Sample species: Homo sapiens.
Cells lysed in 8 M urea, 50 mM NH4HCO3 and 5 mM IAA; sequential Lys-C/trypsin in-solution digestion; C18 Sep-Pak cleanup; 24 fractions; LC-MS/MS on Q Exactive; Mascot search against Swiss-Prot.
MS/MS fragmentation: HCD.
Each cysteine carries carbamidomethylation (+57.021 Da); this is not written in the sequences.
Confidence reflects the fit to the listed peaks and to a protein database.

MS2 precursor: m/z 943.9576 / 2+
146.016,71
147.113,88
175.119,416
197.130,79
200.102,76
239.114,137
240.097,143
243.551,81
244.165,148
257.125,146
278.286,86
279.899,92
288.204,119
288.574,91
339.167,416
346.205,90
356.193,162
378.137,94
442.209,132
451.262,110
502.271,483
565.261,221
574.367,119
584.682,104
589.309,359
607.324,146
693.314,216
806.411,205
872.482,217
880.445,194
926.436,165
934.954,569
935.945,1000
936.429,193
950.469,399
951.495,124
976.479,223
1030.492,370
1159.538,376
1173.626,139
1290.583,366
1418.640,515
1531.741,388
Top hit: QQVLQMESHIQSTSDR, 0.99
Elemental formula: C76H127N25O29S
Theoretical neutral mass: 1885.8952 Da
Bonds covered: 10 of 15
Protein match: Importin subunit beta-1 (KPNB1, Q14974)
Position in protein: 559-574
Species: Homo sapiens
Fragment ions: {"y1": 175.119, "b2-H2O": 239.114, "b2-NH3": 240.097, "b2": 257.125, "b3-NH3": 339.167, "b3": 356.193, "b4-H2O": 451.262, "y5": 565.261, "y6": 693.314, "y7": 806.411, "b8-H2O": 926.436, "prec-H2O 2+": 934.954, "y9": 1030.492, "y10": 1159.538, "y11": 1290.583, "y12": 1418.640, "y13": 1531.741}